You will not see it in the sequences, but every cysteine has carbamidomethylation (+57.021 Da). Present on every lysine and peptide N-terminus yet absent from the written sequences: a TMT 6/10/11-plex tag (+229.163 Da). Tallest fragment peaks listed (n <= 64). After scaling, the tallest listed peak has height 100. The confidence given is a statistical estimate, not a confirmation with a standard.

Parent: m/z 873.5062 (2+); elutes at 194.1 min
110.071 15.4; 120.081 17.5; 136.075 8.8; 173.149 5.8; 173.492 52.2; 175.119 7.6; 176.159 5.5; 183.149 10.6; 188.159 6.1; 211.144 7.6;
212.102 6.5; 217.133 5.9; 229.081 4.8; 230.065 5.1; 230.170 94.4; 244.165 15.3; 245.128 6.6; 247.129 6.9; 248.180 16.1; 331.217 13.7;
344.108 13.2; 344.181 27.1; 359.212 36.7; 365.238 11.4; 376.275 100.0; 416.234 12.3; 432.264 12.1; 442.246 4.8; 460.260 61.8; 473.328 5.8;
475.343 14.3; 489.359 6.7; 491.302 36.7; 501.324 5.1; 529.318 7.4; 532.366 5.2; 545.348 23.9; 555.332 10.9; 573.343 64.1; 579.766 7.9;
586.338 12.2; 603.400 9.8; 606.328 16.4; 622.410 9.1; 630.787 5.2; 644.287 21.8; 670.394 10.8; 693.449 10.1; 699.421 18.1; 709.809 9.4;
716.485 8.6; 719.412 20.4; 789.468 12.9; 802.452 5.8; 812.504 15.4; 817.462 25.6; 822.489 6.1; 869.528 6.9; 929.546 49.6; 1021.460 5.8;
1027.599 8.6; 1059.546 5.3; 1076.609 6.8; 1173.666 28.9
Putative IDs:
- ETLPFPIIDDK	0.99
PTMs: only the fixed ones | Monoisotopic mass: 1745.0017 Da | Matched intensity: 62% | Backbone bonds with an ion: 9 of 10 | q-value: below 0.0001 | Residues the ladder does not order: P6-I7
Peak identities: 376.275 [y(1)] | 491.302 [y(2)] | 606.328 [y(3)] | 719.412 [y(4)] | 929.546 [y(6)] | 1076.609 [y(7)] | 1173.666 [y(8)] | 359.212 [b(1)] | 460.260 [b(2)] | 573.343 [b(3)] | 670.394 [b(4)] | 817.462 [b(5)] | 1027.599 [b(7)] | 442.246 [b(2)-H2O] | 555.332 [b(3)-H2O] | 331.217 [a(1)] | 432.264 [a(2)] | 545.348 [a(3)] | 789.468 [a(5)] | 183.149 [internal-LP-CO] | 211.144 [internal-LP] | 217.133 [internal-PF-CO] | 245.128 [internal-PF] | 120.081 [immonium F] | 230.170 [cleaved tag]

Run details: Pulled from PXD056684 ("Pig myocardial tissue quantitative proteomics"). Taxonomy: Sus scrofa domesticus. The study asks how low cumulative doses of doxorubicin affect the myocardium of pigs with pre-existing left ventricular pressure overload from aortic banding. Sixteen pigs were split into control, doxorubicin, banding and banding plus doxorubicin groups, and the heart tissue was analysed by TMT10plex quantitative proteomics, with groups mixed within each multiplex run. Proteins were proteolysed with trypsin. Acquired on Orbitrap Fusion with HCD.